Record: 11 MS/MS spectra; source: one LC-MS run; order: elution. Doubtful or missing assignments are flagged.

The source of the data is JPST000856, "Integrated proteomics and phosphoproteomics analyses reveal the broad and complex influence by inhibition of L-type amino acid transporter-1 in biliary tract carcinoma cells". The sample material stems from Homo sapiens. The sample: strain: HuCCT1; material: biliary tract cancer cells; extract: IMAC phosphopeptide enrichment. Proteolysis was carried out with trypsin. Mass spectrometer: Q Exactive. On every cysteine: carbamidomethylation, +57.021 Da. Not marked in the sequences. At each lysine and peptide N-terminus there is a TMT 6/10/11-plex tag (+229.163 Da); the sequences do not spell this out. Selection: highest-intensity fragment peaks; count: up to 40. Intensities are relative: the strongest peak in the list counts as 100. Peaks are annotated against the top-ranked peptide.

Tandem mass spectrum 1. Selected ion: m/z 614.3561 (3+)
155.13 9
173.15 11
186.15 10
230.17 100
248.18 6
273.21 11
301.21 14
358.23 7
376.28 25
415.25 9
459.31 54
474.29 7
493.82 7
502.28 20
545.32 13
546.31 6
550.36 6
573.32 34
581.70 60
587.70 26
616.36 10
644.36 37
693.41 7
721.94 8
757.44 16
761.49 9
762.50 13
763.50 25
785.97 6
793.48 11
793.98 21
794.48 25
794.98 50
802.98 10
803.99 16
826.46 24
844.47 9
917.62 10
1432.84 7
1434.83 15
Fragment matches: 376.28: y1, 917.62: y4, 459.31: y4^2+, 301.21: b1, 358.23: b2, 415.25: b3, 502.28: b4, 573.32: b5, 644.36: b6, 757.44: b7, 493.82: y5-98^2+, 550.36: y6-98^2+, 721.94: y11-98^2+, 826.46: b8-98, 273.21: a1, 474.29: a4, 545.32: a5, 616.36: a6, 581.70: precursor-98^3+, 230.17: intact tag
ID: AGGSAALS[Phospho]PSKK
Est. probability: 99%
PTMs: phosphorylation on S8; Formula: C69[13C]12H141N17[15N]3O25P; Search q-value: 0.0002; Order not fixed by the main ion series: P9-K11

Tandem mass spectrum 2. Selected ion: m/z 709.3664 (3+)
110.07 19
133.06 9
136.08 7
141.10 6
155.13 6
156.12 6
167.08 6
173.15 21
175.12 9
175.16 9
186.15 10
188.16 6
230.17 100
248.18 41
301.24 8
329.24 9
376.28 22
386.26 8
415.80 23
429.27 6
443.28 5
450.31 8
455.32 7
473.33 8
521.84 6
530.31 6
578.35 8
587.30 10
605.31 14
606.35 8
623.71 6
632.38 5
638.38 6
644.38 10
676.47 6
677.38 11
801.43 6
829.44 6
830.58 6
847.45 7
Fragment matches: 376.28: y1, 830.58: y3, 415.80: y3^2+, 329.24: b1, 386.26: b2, 443.28: b3, 606.35: b4, 677.38: b5, 450.31: y4-98^2+, 847.45: b7-98, 301.24: a1, 578.35: a4, 136.08: Y immonium, 230.17: intact tag
ID: VGGYATS[Phospho]PSS[Phospho]PKK
Est. probability: 55%
Runners-up: VGGYATSPS[Phospho]S[Phospho]PKK 20%; VGGYAT[Phospho]SPSS[Phospho]PKK 15%

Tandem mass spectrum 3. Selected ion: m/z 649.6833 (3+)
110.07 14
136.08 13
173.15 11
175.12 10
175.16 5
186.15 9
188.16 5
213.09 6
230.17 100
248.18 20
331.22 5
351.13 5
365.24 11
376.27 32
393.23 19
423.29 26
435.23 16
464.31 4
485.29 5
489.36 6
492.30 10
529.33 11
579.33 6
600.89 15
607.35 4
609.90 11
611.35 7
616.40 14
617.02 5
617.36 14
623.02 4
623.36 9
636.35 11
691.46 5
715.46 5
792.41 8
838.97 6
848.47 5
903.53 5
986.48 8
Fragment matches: 376.27: y1, 423.29: y5^2+, 529.33: y7^2+, 393.23: b1, 492.30: b2, 579.33: b3, 636.35: b4, 616.40: y3-17, 715.46: y4-17, 607.35: y9-98^2+, 792.41: b6-98, 365.24: a1, 464.31: a2, 617.02: precursor-98^3+, 136.08: Y immonium, 230.17: intact tag
ID: YVSGSS[Phospho]PDLVTRK
Est. probability: 85%
Runners-up: YVSGS[Phospho]SPDLVTRK 15%
PTMs: phosphorylation on S6; Formula: C77[13C]8H142N19[15N]2O28P; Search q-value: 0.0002; Order not fixed by the main ion series: S5-S6, P7-D8, L9-R12

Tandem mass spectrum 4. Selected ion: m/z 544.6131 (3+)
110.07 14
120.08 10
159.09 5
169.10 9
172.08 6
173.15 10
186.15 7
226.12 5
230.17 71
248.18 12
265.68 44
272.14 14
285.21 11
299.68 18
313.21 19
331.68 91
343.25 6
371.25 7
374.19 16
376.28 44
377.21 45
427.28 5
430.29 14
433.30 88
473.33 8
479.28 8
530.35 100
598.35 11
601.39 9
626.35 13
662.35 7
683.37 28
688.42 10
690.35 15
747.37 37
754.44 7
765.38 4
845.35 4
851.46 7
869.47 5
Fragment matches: 376.28: y1, 433.30: y2, 530.35: y3, 265.68: y3^2+, 601.39: y4, 688.42: y5, 377.21: b1, 845.35: b5, 690.35: b4-98, 747.37: b5-98, 169.10: internal AP, 226.12: internal APG, 120.08: F immonium, 230.17: intact tag
ID: M[Oxidation]PS[Phospho]FGVSAPGK
Est. probability: 99%
PTMs: oxidation on M1 and phosphorylation on S3; Formula: C64[13C]8H117N14[15N]2O22PS; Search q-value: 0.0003; Order not fixed by the main ion series: P2-G5

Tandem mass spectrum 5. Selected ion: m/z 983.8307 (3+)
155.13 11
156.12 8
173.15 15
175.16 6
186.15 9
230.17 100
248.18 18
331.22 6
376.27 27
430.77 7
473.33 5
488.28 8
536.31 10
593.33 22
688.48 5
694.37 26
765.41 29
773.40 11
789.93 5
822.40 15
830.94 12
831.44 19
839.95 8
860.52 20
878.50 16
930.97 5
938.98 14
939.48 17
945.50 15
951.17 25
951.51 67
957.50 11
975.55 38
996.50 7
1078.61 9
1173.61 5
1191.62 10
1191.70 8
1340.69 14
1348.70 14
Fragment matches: 376.27: y1, 536.31: y2, 593.33: y3, 694.37: y4, 765.41: y5, 878.50: y6, 1078.61: y8, 1191.70: y9, 331.22: b1, 688.48: b2, 860.52: b4, 430.77: b4^2+, 975.55: b5, 488.28: b5^2+, 1191.62: b7, 830.94: y13-98^2+, 938.98: y15-98^2+, 996.50: y16-98^2+, 1173.61: b7-18, 773.40: b10-98^2+, 930.97: b13-98^2+, 951.17: precursor-98^3+, 230.17: intact tag, 831.44: y13-98^2+ iso1, 939.48: y15-98^2+ iso1, 951.51: precursor-98^3+ iso1
ID: TKGDDTDT[Phospho]RDDISILATGCK
Est. probability: 90%
Runners-up: TKGDDT[Phospho]DTRDDISILATGCK 10%
PTMs: phosphorylation on T8; Formula: C111[13C]12H209N29[15N]3O46PS; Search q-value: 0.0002; Order not fixed by the main ion series: G3-D4, T6-D7, T8-D11, S13-I14

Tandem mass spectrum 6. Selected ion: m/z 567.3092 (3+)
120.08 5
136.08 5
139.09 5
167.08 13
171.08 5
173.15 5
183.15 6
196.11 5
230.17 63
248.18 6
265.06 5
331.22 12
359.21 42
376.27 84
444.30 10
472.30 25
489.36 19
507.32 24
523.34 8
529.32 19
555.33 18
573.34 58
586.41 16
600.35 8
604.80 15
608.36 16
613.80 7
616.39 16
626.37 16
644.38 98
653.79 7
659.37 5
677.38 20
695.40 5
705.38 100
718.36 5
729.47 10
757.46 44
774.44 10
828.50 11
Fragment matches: 376.27: y1, 507.32: y2, 608.36: y3, 359.21: b1, 472.30: b2, 573.34: b3, 644.38: b4, 757.46: b5, 828.50: b6, 677.38: y4-98, 774.44: y5-98, 555.33: b3-18, 626.37: b4-18, 331.22: a1, 444.30: a2, 616.39: a4, 729.47: a5, 265.06: internal PS[Phospho], 230.17: intact tag
ID: EITALAPS[Phospho]TMK
Est. probability: 98%
PTMs: phosphorylation on S8; Formula: C66[13C]8H129N14[15N]2O24PS; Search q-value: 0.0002; Order not fixed by the main ion series: P7-S8

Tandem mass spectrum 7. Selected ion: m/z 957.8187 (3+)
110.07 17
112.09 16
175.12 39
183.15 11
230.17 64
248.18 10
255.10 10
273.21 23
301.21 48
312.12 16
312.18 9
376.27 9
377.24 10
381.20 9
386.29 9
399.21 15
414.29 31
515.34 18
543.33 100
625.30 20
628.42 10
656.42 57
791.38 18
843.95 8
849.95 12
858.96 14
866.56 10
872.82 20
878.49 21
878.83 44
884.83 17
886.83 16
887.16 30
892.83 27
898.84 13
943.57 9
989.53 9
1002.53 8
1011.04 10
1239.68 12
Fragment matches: 175.12: y1, 312.18: y2, 399.21: y3, 625.30: y5, 301.21: b1, 414.29: b2, 543.33: b3, 656.42: b4, 866.56: b6, 381.20: y3-18, 791.38: y7-98, 273.21: a1, 386.29: a2, 515.34: a3, 628.42: a4, 110.07: H immonium, 112.09: R-17 immonium, 230.17: intact tag
ID: ALELPLAASSIPRPRT[Phospho]PS[Phospho]PESHR
Est. probability: 45%
Runners-up: ALELPLAAS[Phospho]SIPRPRTPS[Phospho]PESHR 20%; ALELPLAASS[Phospho]IPRPRTPS[Phospho]PESHR 15%

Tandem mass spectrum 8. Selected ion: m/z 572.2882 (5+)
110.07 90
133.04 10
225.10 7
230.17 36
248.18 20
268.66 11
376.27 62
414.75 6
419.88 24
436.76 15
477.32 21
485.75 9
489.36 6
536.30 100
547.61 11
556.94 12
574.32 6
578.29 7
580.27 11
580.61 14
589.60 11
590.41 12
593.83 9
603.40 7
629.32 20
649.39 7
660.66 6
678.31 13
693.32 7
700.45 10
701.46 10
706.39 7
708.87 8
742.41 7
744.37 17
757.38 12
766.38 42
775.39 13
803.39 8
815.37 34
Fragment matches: 376.27: y1, 536.30: y2, 268.66: y2^2+, 649.39: y3, 485.75: b4^2+, 578.29: b6^2+, 815.37: b10^2+, 589.60: b11^3+, 436.76: b4-98^2+, 593.83: b7-98^2+, 708.87: b9-98^2+, 766.38: b10-98^2+, 110.07: H immonium, 133.04: C(cam) immonium, 230.17: intact tag
ID: KTS[Phospho]DANETEDHLESLICK
Est. probability: 50%
Runners-up: KT[Phospho]SDANETEDHLESLICK 40%

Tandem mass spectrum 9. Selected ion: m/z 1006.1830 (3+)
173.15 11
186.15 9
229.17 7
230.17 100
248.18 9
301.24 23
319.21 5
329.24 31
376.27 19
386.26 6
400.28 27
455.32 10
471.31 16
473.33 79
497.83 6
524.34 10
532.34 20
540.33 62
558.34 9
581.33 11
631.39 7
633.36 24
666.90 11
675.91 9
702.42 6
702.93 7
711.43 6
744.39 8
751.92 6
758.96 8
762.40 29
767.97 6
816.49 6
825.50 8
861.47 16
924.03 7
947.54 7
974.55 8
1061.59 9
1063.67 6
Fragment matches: 376.27: y1, 473.33: y2, 633.36: y3, 762.40: y4, 861.47: y5, 974.55: y6, 329.24: b1, 400.28: b2, 471.31: b3, 455.32: y2-18, 744.39: y4-18, 540.33: b4-98, 497.83: b6-98^2+, 581.33: b7-18^2+, 675.91: b10-98^2+, 711.43: b11-98^2+, 767.97: b12-98^2+, 301.24: a1, 230.17: intact tag
ID: VAAS[Phospho]PKSPTAALNES[Phospho]LVECPK
Est. probability: 40%
Runners-up: VAAS[Phospho]PKS[Phospho]PTAALNESLVECPK 35%; VAASPKS[Phospho]PTAALNES[Phospho]LVECPK 20%

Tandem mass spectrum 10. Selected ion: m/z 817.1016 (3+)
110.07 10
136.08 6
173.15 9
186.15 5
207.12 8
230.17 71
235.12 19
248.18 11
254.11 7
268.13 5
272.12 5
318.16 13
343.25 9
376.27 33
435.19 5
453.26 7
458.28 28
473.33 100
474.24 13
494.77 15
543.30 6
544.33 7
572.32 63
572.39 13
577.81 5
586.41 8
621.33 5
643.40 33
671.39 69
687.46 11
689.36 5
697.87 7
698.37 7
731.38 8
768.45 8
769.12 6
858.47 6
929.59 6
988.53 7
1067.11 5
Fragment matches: 376.27: y1, 473.33: y2, 586.41: y3, 687.46: y4, 929.59: y6, 343.25: b1, 458.28: b2, 572.32: b3, 671.39: b4, 768.45: b5, 453.26: b6^2+, 988.53: b7-98, 494.77: b7-98^2+, 543.30: b8-98^2+, 544.33: a3, 643.40: a4, 207.12: internal PH-28, 235.12: internal PH, 254.11: internal PSS-18, 272.12: internal PSS, 435.19: internal PSSY, 110.07: H immonium, 136.08: Y immonium, 230.17: intact tag
ID: LDNVPHT[Phospho]PSSYIETLPK
Est. probability: 99%
PTMs: phosphorylation on T7; Formula: C102[13C]8H176N23[15N]2O35P; Order not fixed by the main ion series: T7-Y11, I12-E13

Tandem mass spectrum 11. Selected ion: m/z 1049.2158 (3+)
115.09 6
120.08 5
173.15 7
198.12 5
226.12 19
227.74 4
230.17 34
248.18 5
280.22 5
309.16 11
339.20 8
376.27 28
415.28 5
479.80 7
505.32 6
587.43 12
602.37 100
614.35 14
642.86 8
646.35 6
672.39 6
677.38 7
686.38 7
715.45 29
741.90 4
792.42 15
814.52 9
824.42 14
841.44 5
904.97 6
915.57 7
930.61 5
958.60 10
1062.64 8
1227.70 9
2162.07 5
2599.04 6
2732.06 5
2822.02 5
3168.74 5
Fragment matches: 376.27: y1, 505.32: y2, 602.37: y3, 715.45: y4, 814.52: y5, 915.57: y6, 1062.64: y7, 587.43: b1, 415.28: b3^2+, 958.60: b4, 479.80: b4^2+, 646.35: b7^2+, 1227.70: b7-64, 824.42: b11-98^2+, 198.12: internal PQ-28, 226.12: internal PQ, 339.20: internal PQL, 120.08: F immonium, 230.17: intact tag
ID: KIEEAM[Oxidation]DGSET[Phospho]PQLFTVLPEK
Est. probability: 85%
Runners-up: KIEEAM[Oxidation]DGS[Phospho]ETPQLFTVLPEK 15%
PTMs: oxidation on M6 and phosphorylation on T11; Formula: C128[13C]12H229N27[15N]3O46PS; Order not fixed by the main ion series: I2-E3, A5-D7, G8-L14